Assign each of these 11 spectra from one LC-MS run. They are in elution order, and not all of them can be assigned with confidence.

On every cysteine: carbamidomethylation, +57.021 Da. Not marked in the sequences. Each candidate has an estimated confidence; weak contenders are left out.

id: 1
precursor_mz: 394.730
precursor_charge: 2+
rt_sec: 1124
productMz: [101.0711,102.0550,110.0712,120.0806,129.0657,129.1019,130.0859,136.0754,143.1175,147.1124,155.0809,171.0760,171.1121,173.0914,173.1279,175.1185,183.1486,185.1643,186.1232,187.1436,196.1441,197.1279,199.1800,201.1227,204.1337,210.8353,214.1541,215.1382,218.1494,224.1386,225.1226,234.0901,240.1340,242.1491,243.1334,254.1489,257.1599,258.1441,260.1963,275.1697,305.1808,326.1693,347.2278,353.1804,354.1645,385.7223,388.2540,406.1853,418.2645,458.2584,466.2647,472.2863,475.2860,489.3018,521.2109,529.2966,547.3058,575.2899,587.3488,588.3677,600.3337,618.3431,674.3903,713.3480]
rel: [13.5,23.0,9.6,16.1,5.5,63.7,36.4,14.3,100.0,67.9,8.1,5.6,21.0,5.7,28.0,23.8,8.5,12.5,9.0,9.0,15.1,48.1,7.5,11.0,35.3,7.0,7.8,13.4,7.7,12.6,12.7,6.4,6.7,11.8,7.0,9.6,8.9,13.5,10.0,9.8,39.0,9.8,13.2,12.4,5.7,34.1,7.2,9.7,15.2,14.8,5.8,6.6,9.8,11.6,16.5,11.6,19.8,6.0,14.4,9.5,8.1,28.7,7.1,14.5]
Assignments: 101.0711 is a1, 102.0550 is imm E, 129.1019 is y1-H2O, 130.0859 is y1-NH3, 147.1124 is y1, 186.1232 is y2-H2O, 201.1227 is y4-NH3++, 204.1337 is y2, 214.1541 is a2, 224.1386 is b2-H2O, 225.1226 is b2-NH3, 242.1491 is b2, 305.1808 is y3, 353.1804 is b3-H2O, 354.1645 is b3-NH3, 385.7223 is prec-H2O++, 418.2645 is y4, 466.2647 is b4-H2O, 529.2966 is y5-H2O, 547.3058 is y5
Rank 1: QLEITGK
Confidence: fairly high, 90%
Other candidates: none close
Modified residues: none; Elemental formula: C34H61N9O12

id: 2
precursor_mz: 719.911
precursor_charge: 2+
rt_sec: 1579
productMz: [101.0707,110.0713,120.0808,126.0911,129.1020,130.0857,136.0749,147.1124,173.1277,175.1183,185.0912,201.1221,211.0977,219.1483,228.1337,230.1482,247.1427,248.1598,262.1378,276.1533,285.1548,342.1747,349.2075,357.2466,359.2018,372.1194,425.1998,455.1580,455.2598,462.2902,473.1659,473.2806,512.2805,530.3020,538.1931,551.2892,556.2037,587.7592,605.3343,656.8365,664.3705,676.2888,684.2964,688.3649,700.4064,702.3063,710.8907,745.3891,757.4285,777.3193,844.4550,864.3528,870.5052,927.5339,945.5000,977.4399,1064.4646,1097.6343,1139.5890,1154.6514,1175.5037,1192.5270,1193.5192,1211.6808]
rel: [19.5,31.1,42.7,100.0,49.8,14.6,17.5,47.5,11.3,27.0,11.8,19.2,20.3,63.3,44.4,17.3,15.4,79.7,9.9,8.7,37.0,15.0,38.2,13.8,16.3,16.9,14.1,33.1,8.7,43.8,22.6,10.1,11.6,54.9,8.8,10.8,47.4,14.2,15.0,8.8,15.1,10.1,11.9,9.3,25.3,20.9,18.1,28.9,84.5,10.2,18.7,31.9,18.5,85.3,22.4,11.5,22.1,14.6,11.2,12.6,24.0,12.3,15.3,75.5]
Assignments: -
Rank 1: no peptide assigned

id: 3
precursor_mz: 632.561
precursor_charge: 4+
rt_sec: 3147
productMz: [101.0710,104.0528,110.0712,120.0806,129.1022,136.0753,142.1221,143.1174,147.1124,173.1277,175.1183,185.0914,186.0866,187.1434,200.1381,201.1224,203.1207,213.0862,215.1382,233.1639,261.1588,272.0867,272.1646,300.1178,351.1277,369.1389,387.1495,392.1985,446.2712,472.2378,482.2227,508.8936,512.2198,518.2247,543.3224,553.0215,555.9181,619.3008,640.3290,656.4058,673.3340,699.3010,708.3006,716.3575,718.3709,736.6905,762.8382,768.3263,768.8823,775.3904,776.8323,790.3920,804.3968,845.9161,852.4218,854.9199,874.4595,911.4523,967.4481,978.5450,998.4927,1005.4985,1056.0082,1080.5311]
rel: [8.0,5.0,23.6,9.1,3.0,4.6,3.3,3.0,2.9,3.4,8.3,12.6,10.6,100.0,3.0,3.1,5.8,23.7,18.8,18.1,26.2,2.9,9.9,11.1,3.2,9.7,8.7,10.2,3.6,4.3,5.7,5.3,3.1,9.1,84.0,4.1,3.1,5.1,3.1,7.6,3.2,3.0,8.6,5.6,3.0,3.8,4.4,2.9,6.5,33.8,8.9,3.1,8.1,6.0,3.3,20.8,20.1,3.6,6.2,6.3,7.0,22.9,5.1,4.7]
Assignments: -
Rank 1: not identified

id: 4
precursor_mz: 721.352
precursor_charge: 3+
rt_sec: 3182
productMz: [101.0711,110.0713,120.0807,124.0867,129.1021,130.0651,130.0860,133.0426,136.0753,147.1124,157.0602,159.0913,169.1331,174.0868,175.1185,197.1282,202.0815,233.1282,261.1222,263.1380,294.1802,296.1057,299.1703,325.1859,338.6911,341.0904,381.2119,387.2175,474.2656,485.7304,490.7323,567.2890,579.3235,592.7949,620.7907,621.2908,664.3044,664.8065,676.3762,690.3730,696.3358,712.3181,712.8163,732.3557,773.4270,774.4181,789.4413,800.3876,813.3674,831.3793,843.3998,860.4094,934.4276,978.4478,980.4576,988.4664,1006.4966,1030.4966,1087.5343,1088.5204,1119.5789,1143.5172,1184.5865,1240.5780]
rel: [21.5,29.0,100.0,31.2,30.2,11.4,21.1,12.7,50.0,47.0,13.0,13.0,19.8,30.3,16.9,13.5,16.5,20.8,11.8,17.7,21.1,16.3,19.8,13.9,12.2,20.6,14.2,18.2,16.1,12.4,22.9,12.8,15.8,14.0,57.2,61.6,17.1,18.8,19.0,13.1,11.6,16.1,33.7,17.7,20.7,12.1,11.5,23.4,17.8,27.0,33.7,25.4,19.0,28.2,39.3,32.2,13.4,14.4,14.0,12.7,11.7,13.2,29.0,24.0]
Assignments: -
Rank 1: no confident match

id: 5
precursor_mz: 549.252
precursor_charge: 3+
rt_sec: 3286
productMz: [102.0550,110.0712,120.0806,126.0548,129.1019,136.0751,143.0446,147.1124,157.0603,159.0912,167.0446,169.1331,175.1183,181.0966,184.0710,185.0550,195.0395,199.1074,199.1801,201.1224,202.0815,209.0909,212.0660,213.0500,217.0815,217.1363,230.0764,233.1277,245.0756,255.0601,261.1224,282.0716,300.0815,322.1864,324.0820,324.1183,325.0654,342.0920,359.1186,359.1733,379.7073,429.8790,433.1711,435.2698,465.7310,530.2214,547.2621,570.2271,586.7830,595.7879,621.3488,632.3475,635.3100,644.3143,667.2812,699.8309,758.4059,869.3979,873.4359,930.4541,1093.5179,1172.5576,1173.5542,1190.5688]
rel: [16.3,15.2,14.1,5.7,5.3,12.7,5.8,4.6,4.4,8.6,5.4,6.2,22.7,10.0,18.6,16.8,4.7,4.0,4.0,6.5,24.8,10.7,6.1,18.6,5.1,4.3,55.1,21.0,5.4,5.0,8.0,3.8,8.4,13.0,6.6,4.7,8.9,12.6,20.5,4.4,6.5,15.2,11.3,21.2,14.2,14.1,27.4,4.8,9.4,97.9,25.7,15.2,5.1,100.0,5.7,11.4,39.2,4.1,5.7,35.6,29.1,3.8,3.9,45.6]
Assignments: -
Rank 1: not identified

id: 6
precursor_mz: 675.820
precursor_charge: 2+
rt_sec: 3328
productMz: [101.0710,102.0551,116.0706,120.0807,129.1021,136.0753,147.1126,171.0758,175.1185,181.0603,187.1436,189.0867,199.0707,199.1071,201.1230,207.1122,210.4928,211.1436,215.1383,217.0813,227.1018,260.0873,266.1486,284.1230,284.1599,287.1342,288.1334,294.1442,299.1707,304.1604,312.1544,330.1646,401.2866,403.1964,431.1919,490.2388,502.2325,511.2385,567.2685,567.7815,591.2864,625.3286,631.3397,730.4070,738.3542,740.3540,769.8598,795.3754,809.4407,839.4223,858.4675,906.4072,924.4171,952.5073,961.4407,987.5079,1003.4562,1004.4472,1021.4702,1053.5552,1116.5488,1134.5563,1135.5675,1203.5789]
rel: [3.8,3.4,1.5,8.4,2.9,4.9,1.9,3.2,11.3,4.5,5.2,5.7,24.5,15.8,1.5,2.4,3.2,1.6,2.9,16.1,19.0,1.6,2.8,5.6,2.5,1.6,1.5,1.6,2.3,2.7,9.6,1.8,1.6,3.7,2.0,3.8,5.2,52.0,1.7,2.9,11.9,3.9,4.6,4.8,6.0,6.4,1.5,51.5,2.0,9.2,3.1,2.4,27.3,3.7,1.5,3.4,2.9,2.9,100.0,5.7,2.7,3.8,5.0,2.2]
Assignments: 101.0710 is imm Q, 102.0551 is imm E, 175.1185 is y1, 187.1436 is int TL-CO, 189.0867 is a2, 199.0707 is b2-H2O, 211.1436 is int LP, 215.1383 is int TL, 217.0813 is b2, 287.1342 is y2-NH3, 304.1604 is y2, 312.1544 is b3-H2O, 330.1646 is b3, 502.2325 is y8-H2O++, 511.2385 is y8++, 567.7815 is y9++, 906.4072 is y7-H2O, 924.4171 is y7, 1003.4562 is y8-H2O, 1004.4472 is y8-NH3, 1021.4702 is y8, 1116.5488 is y9-H2O, 1134.5563 is y9, 1135.5675 is y9 isotope
Rank 1: DTLPM[Oxidation]M[Oxidation]QVVER
Confidence: low, 55%
Other candidates: none close

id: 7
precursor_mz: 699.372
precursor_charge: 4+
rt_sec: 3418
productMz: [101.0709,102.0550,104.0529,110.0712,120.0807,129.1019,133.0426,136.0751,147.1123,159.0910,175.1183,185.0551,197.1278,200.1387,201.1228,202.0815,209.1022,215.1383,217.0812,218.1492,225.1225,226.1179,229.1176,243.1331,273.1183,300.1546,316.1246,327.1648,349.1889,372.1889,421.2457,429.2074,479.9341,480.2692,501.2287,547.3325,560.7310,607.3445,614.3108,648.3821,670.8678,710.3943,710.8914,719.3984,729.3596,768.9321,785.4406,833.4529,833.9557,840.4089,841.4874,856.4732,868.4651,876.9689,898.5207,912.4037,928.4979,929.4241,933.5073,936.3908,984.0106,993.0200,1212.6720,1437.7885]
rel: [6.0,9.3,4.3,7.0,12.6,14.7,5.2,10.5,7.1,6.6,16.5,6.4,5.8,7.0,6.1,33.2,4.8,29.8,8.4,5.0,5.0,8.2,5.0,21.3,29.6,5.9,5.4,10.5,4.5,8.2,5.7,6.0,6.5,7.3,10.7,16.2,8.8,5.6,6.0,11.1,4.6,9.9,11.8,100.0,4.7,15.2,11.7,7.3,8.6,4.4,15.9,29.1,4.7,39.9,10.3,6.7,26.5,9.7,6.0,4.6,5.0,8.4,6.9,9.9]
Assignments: -
Rank 1: unknown

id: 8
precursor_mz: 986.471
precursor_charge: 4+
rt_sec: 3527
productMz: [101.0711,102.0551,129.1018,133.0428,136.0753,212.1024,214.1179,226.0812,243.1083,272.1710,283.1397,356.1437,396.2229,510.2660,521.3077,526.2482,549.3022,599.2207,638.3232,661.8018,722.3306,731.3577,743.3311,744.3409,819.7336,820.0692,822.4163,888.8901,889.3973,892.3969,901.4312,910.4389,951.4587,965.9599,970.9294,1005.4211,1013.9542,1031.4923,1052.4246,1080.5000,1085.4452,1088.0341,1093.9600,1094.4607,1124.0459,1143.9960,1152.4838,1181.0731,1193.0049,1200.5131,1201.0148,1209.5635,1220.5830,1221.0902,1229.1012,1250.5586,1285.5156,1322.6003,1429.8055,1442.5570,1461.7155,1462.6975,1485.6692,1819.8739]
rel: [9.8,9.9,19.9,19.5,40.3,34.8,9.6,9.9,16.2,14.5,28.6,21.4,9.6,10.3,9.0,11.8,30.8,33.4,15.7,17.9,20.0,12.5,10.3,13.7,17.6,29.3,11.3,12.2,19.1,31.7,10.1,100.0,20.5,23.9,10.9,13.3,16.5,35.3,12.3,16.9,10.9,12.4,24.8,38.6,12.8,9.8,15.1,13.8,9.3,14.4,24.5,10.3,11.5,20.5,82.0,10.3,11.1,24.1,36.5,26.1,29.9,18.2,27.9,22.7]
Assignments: -
Rank 1: none found

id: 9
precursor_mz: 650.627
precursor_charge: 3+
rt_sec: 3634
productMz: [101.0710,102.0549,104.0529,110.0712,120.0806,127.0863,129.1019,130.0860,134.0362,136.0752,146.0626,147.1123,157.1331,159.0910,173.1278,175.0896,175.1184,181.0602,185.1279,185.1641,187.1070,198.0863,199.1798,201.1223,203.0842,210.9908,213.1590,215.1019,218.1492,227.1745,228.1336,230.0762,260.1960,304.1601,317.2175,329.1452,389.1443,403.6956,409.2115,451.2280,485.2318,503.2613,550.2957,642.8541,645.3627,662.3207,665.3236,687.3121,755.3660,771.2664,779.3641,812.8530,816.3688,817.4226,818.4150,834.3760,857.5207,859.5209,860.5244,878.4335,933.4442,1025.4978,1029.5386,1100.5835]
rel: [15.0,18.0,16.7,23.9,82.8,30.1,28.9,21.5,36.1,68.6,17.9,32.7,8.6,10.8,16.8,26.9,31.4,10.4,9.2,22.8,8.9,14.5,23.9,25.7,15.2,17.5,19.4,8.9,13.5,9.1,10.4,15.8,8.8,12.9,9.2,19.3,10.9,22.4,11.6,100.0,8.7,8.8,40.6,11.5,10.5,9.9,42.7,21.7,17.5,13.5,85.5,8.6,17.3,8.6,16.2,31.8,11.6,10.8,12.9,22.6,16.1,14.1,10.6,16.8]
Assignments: -
Rank 1: unassigned

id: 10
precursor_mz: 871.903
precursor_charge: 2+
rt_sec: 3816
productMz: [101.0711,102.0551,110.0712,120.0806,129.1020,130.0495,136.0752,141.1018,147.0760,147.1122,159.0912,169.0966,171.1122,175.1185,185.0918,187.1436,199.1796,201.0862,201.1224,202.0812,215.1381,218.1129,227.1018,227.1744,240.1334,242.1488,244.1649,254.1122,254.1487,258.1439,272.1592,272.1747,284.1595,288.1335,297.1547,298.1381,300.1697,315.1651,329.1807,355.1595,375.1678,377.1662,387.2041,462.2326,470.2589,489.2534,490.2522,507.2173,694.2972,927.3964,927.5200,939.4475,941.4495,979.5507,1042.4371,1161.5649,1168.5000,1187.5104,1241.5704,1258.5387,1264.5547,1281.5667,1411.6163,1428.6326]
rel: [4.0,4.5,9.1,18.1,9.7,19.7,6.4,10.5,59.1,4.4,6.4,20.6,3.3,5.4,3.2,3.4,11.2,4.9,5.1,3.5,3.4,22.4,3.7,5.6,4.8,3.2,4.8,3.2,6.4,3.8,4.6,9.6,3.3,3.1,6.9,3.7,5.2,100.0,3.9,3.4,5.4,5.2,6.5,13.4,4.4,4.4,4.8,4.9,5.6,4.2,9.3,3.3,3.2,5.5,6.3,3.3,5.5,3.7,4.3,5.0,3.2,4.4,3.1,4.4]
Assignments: 101.0711 is imm Q, 120.0806 is imm F, 130.0495 is y1-NH3, 136.0752 is imm Y, 141.1018 is int PA-CO, 147.0760 is y1, 159.0912 is imm W, 169.0966 is int PA, 185.0918 is int SP, 201.0862 is y2-NH3, 201.1224 is int LS, 202.0812 is int SN, 218.1129 is y2, 272.1747 is a2, 297.1547 is y3-H2O, 298.1381 is y3-NH3, 300.1697 is b2, 315.1651 is y3, 387.2041 is b3, 462.2326 is y4, 1264.5547 is b12-NH3, 1281.5667 is b12, 1411.6163 is b13-NH3, 1428.6326 is b13
Rank 1: WLSPSSTYGTSNFPAQ
Confidence: fairly high, 90%
Other candidates: none close
Modified residues: none; Elemental formula: C79H111N19O26

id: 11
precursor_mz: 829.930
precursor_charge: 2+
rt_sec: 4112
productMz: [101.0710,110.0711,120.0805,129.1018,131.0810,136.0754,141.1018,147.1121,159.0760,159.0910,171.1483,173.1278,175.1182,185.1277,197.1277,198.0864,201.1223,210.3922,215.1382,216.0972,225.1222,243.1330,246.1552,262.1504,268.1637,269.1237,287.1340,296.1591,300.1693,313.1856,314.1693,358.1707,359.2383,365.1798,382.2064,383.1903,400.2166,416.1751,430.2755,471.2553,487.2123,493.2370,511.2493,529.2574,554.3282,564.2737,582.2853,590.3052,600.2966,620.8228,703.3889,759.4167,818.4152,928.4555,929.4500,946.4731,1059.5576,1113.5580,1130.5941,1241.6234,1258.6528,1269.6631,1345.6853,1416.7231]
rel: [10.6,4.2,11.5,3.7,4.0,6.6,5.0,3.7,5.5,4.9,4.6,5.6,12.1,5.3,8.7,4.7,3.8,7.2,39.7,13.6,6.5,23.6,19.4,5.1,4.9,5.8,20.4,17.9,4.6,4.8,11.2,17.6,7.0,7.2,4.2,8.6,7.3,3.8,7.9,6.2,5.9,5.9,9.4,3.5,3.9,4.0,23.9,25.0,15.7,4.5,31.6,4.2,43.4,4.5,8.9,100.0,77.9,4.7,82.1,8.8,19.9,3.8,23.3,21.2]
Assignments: -
Rank 1: none found

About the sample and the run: Taxon: Actinia fragacea. Sample conditions: material: nematocysts; extract: SDT buffer protein extract, trypsin digest. The protease used was trypsin. MS used: Q Exactive HF.